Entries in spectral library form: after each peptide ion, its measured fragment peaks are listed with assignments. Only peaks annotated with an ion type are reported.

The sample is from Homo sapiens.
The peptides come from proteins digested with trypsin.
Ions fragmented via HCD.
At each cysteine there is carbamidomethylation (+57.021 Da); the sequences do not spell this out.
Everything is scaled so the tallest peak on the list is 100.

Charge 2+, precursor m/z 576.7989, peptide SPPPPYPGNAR
157.099 51 a2+
167.083 2 b2-H2O+
167.120 4 internal-PP-CO
185.094 36 b2+
195.115 8 internal-PP
233.131 4 internal-PY-CO
257.644 1 y5++
261.126 4 internal-PY
264.138 9 b3-H2O+
282.148 15 b3+
358.180 2 internal-PPY
387.703 6 y7++
436.230 66 y8++
455.234 2 internal-PPPY
484.757 68 y9++
497.253 2 y5-NH3+
514.280 18 y5+
533.284 16 y10++
677.344 4 y6+
774.398 38 y7+
854.419 2 y8-NH3+
871.453 64 y8+
951.477 3 y9-NH3+
968.507 100 y9+
Conf.: very strong

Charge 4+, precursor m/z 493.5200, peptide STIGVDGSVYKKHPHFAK
110.072 22 immonium H
120.082 12 immonium F
129.103 100 y1-H2O+
130.087 12 y1-NH3+
136.076 21 immonium Y
147.113 12 y1+
161.093 14 a2+
171.077 7 b2-H2O+
189.088 15 b2+
201.124 6 y2-NH3+
260.089 3 internal-DGS
284.161 3 b3-H2O+
365.221 9 y3+
502.281 4 y4+
578.328 4 y9++
599.333 12 y5+
699.887 4 y12++
700.385 5 y12++ isotope
748.886 4 y13-NH3++
757.406 9 y13++
864.483 4 y7+
1155.639 3 y9+
Conf.: strong

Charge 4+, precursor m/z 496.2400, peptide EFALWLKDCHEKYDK
102.056 14 a1+
110.072 24 immonium H
120.081 100 immonium F
129.103 77 y1-H2O+
130.087 19 y1-NH3+
136.076 17 immonium Y
147.113 26 y1+
157.134 27 internal-AL-CO
159.092 40 immonium W
185.128 8 internal-AL
244.130 2 y2-H2O+
249.123 7 a2+
262.140 7 y2+
272.176 17 internal-LW-CO
300.172 7 internal-LW
425.202 6 y3+
490.214 3 y7++
507.912 3 y11+++
542.164 2 internal-DCHE
553.303 6 y4+
611.782 10 y9++
668.319 6 y10++
682.341 5 y5+
761.362 6 y11++
819.392 4 y6+
1076.450 4 y8-H2O+
1094.458 6 y8+
Conf.: strong

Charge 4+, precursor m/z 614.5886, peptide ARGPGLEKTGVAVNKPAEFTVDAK
102.056 9 immonium E
120.081 12 immonium F
129.103 100 y1-H2O+
130.087 15 y1-NH3+
147.113 22 y1+
201.124 14 y2-NH3+
211.119 6 b2-NH3+
218.150 29 y2+
228.134 4 internal-GVA
258.145 7 y5-H2O++
298.140 10 internal-PAE
329.183 5 internal-TGVA
333.178 7 y3+
432.245 4 y4+
439.242 6 b5+
445.208 5 internal-PAEF
455.758 4 b9++
489.248 4 y9++
533.291 4 y5+
552.326 15 b6+
569.329 4 b12++
653.375 14 a7+
680.365 6 y6+
681.368 28 b7+
809.466 12 b8+
880.435 5 y8+
977.494 21 y9+
Conf.: very strong

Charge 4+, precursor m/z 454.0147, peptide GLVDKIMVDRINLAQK
101.072 7 immonium Q
104.053 4 immonium M
129.103 82 y1-H2O+
130.086 16 y1-NH3+
143.118 100 a2+
147.113 17 y1+
171.113 13 b2+
187.108 6 internal-VD-CO
215.103 5 internal-VD
244.129 14 internal-DK
257.161 8 y2-H2O+
258.144 13 y2-NH3+
270.182 3 b3+
275.171 4 y2+
343.196 3 internal-VDK
346.208 4 y3+
357.213 6 internal-DKI
456.283 6 internal-LVDK
528.811 6 y9++
585.820 4 y10-NH3++
594.331 15 y10++
626.390 3 b6+
650.873 11 y11++
714.918 3 y12++
772.437 3 y13++
957.546 3 y8+
1056.624 3 y9+
1187.662 3 y10+
Conf.: very strong